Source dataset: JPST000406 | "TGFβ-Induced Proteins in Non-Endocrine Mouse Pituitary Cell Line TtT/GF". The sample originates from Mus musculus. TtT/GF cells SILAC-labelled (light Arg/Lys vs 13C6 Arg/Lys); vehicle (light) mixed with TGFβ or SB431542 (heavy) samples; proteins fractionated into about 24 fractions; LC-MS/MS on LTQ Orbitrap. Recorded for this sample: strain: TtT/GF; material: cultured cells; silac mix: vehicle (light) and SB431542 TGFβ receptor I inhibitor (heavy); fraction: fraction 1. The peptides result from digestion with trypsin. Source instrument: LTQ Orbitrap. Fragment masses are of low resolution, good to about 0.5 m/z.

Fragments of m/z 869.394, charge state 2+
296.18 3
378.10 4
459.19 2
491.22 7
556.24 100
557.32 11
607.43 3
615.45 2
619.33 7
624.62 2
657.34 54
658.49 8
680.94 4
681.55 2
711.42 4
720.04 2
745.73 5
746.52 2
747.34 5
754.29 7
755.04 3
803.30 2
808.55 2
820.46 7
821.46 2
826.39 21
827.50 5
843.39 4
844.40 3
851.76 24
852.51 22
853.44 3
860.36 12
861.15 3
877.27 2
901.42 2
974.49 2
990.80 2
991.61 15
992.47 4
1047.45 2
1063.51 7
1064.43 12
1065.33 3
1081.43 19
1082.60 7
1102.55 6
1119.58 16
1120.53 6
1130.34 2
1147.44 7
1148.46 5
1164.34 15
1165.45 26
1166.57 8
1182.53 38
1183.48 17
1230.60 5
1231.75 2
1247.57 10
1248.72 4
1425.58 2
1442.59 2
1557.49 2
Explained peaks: 296.18 is y2 | 459.19 is y3 | 556.24 is y4 | 657.34 is y5 | 820.46 is y6 | 991.61 is y8 | 1119.58 is y9 | 1247.57 is y10 | 680.94 is y11 2+ | 754.29 is y12 2+ | 378.10 is b3 | 491.22 is b4 | 619.33 is b5 | 747.34 is b6 | 1081.43 is b9 | 1182.53 is b10 | 1442.59 is b12 | 974.49 is y8-NH3 | 1102.55 is y9-NH3 | 1230.60 is y10-NH3 | 843.39 is b7-H2O | 901.42 is b8-NH3 | 1063.51 is b9-H2O | 1064.43 is b9-NH3 | 1165.45 is b10-NH3 | 1425.58 is b12-NH3 | 557.32 is y4 13C | 658.49 is y5 13C | 821.46 is y6 13C | 992.47 is y8 13C | 1065.33 is b9-NH3 13C | 1082.60 is b9 13C | 1120.53 is y9 13C | 1166.57 is b10-NH3 13C | 1183.48 is b10 13C | 1231.75 is y10-NH3 13C | 1248.72 is y10 13C
Putative IDs:
1. DDFLQQNGYTPYDR[Label:13C(6)] | very strong
Monoisotopic mass: 1736.7738 Da
Backbone bonds with an ion: 10 of 13
From protein: V-type proton ATPase catalytic subunit A (Atp6v1a, P50516)
Position in protein: 517-530
Protein's organism: Mus musculus
Precursor neutral mass: 1736.773 Da
Residues whose order the peaks leave open: N7-G8, D13-R14